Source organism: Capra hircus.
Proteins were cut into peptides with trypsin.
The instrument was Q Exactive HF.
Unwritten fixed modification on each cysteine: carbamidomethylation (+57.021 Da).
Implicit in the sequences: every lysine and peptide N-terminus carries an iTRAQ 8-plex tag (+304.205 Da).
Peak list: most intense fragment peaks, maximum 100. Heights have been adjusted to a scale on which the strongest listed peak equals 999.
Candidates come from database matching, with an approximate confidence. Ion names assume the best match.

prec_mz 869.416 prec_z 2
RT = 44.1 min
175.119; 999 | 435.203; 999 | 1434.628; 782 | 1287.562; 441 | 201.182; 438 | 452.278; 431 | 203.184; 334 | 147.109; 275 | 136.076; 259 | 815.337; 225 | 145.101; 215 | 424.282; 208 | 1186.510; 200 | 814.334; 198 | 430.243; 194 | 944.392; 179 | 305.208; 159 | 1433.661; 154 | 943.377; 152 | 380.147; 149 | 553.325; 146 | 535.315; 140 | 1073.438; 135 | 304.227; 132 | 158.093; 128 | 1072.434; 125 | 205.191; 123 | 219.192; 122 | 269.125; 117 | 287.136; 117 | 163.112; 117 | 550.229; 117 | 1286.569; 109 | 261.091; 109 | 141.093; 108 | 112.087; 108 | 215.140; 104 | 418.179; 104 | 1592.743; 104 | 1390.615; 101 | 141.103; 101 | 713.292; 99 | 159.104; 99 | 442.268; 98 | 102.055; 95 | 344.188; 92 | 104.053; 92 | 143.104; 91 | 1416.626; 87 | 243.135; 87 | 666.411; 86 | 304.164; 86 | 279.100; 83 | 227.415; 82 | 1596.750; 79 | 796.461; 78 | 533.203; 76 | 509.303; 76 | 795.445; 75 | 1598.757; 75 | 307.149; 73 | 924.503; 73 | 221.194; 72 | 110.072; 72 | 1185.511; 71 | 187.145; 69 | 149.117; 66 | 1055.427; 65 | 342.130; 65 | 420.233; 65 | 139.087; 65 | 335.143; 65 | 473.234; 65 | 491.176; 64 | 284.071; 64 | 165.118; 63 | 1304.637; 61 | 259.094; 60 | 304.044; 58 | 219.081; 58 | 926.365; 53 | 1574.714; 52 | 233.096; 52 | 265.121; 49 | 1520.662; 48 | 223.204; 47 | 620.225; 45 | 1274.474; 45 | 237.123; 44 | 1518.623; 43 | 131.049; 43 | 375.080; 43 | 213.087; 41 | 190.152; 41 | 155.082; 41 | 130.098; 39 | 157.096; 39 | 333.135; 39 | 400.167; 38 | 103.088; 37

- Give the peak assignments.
  - y1, 175.119
- y2, 304.164
- y3, 435.203
- y4, 550.229
- y5, 713.292
- y6, 814.334
- y7, 943.377
- y8, 1072.434
- y9, 1185.511
- y10, 1286.569
- b1, 452.278
- b2, 553.325
- b3, 666.411
- b4, 795.445
- b5, 924.503
- y1-17, 158.093
- y2-17, 287.136
- y3-17, 418.179
- y4-17, 533.203
- y7-17, 926.365
- b2-18, 535.315
- a1, 424.282
- internal-TYD, 380.147
- immonium E, 102.055
- immonium M, 104.053
- immonium R-17, 112.087
- immonium Y, 136.076
- y8+i, 1073.438

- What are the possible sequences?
  FTLEETYDMER [near certain]

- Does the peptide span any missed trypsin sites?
  Missed sites: 0.

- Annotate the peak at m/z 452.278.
  m/z: 452.278 | Ion: b1 | Description: the first residue (F), charge 1+

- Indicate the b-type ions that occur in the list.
  b1, b2, b3, b4 and b5.

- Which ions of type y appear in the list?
  y1, y2, y3, y4, y5, y6, y7, y8, y9 and y10.